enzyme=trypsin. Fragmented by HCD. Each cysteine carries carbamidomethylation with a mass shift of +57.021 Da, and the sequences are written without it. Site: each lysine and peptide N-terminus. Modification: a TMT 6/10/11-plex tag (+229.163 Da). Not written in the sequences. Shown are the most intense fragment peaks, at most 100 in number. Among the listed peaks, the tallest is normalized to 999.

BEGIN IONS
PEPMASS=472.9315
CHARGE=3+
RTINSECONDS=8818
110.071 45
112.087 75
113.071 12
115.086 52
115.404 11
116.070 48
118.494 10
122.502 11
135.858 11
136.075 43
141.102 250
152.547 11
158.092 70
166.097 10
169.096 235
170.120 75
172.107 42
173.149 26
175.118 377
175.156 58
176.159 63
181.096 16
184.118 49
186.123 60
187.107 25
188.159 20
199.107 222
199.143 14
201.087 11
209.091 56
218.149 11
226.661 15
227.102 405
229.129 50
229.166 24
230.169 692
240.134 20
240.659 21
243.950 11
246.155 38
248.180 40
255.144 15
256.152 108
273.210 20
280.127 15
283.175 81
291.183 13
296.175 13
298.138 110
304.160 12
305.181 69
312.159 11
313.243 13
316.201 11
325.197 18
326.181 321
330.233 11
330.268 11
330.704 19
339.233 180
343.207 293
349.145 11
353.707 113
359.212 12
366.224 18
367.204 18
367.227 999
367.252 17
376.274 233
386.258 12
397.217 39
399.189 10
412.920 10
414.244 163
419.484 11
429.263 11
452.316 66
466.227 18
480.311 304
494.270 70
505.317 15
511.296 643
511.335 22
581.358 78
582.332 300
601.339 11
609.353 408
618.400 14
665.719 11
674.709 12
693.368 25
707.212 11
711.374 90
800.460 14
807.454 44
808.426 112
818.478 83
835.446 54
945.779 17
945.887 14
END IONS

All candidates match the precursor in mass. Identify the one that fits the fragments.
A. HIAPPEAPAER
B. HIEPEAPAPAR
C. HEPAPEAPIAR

B (HIEPEAPAPAR). Matches (b and y ions) = 6 for A, 18 for B and 4 for C.

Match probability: 0.99
What each peak is: [(110.071, "imm. H"), (112.087, "imm. R-NH3"), (141.102, "int. AP-CO"), (158.092, "y1-NH3"), (169.096, "int. AP"), (172.107, "y3^2+"), (175.118, "y1"), (184.118, "b1^2+"), (199.107, "int. EP-CO"), (201.087, "int. EA"), (209.091, "int. EP-H2O"), (227.102, "int. EP"), (229.129, "y2-NH3"), (230.169, "intact tag"), (240.134, "int. APA"), (240.659, "b2^2+"), (246.155, "y2"), (256.152, "y5^2+"), (280.127, "int. PEA-H2O"), (296.175, "b3-H2O^2+"), (298.138, "int. PEA"), (305.181, "b3^2+"), (325.197, "y3-H2O"), (326.181, "y3-NH3"), (339.233, "a1"), (343.207, "y3"), (353.707, "b4^2+"), (367.227, "b1"), (397.217, "y4-NH3"), (414.244, "y4"), (452.316, "a2"), (466.227, "int. PEAPA"), (480.311, "b2"), (494.270, "y5-NH3"), (511.296, "y5"), (581.358, "a3"), (582.332, "y6"), (609.353, "b3"), (693.368, "y7-H2O"), (711.374, "y7"), (807.454, "a5"), (808.426, "y8"), (835.446, "b5")]